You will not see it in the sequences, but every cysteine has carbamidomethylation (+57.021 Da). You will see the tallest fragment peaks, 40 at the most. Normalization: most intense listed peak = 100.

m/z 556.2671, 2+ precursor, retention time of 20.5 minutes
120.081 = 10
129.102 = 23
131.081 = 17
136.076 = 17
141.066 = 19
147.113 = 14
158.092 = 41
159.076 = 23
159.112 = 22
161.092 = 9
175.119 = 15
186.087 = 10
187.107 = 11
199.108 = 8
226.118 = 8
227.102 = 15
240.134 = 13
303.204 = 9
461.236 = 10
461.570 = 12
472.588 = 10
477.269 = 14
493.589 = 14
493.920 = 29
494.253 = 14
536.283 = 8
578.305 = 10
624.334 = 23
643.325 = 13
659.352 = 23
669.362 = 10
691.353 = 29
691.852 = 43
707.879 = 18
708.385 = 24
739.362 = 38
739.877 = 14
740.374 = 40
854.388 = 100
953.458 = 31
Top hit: ASVDDFSSGVK (prob. 0.99)
Calculated monoisotopic mass: 1110.5193 Da; Mass error: +0.3 ppm; Share of listed intensity explained: 41%; Bond coverage: 7 of 10; Measured neutral mass: 1110.520 Da; Residues whose order the peaks leave open: A1-S2, G9-V10
Peak identities: F immonium at 120.081, y1-H2O at 129.102, a2 at 131.081, b2-H2O at 141.066, y1 at 147.113, b2 at 159.076, b3-H2O at 240.134, y3 at 303.204, y5 at 477.269, y6 at 624.334, y7 at 739.362, y8 at 854.388, y9 at 953.458

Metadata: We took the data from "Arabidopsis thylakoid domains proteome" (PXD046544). The sample material stems from Arabidopsis thaliana. The study maps the protein composition of thylakoid membrane domains (grana, grana margins or connecting domain, curvature, stroma lamellae) in Arabidopsis. Thylakoids were fractionated by digitonin solubilisation and differential centrifugation, and fractions were analysed by shotgun proteomics. The two runs here are a grana and a stroma lamellae fraction. The digestion used trypsin. Mass spectrometer: Q Exactive. Fragmentation method: HCD.